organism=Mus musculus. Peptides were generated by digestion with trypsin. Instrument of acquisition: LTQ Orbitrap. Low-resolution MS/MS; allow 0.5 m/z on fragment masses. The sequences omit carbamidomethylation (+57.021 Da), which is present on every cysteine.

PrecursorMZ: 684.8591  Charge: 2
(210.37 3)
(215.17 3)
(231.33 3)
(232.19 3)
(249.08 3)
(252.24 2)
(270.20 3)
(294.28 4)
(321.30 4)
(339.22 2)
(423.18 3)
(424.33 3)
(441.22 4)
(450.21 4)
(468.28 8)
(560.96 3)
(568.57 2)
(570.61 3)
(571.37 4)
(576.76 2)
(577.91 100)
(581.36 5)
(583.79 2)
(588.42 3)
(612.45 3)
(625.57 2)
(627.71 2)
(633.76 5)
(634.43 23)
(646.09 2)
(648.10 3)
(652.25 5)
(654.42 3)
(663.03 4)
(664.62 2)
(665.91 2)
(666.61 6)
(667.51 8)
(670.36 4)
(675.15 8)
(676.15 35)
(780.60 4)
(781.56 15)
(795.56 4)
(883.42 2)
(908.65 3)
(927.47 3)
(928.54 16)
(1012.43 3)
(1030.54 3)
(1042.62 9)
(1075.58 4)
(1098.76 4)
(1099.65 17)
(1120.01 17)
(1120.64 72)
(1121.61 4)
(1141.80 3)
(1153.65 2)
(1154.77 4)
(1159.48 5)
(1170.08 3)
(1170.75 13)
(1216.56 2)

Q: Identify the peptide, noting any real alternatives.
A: TPAGNFVTLEEGK[+6.0201] (prob. 0.99)

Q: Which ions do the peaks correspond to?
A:
  676.15 parent-18^2
  634.43 y12^2
  1099.65 y10
  928.54 y8
  781.56 y7
  1170.75 y11
  1042.62 y9
  468.28 y4
  581.36 y5
  441.22 b5
  450.21 y4-18
  321.30 y3-18
  670.36 b7-17
  571.37 b6-17
  423.18 b5-18
  1030.54 b10
  270.20 b3
  588.42 b6
  1153.65 y11-17
  339.22 y3
  1216.56 b12
  883.42 b9-18
  252.24 b3-18

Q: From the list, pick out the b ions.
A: b3, b5, b6, b10 and b12.

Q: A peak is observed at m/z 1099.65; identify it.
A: m/z 1099.65: y10, the last 10 residues (GNFVTLEEGK), charge 1+.

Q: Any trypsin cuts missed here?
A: None.